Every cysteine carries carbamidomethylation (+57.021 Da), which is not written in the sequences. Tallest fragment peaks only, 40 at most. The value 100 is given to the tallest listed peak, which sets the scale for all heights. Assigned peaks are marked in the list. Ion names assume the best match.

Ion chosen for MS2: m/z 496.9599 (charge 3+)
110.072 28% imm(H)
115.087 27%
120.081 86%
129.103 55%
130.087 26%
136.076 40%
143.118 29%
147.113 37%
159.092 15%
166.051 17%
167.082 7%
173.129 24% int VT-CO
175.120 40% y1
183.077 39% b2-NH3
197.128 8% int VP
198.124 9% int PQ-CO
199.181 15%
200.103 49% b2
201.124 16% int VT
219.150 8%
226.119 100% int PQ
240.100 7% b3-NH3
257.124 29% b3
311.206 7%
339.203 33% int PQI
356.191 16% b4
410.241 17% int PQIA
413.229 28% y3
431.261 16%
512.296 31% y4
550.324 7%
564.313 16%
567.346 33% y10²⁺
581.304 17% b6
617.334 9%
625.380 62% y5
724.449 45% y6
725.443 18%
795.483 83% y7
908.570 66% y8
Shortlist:
  AQGVPQIAVLVTHR 99%
Chemical formula: C66H113N21O18; Mass error: +0.4 ppm; Protein: Collagen alpha-5(VI) chain (Col6a5, A6H584); Location: 367-380; Protein's organism: Mus musculus; Precursor neutral mass: 1487.858 Da; Order not shown by the fragments: A1-Q2, P5-Q6, T12-H13

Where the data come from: The material is from Mus musculus. The sample: material: inferior vena cava tissue; time: postoperative day 7. Proteins were subjected to digestion with trypsin. The instrument in this experiment was Q Exactive HF.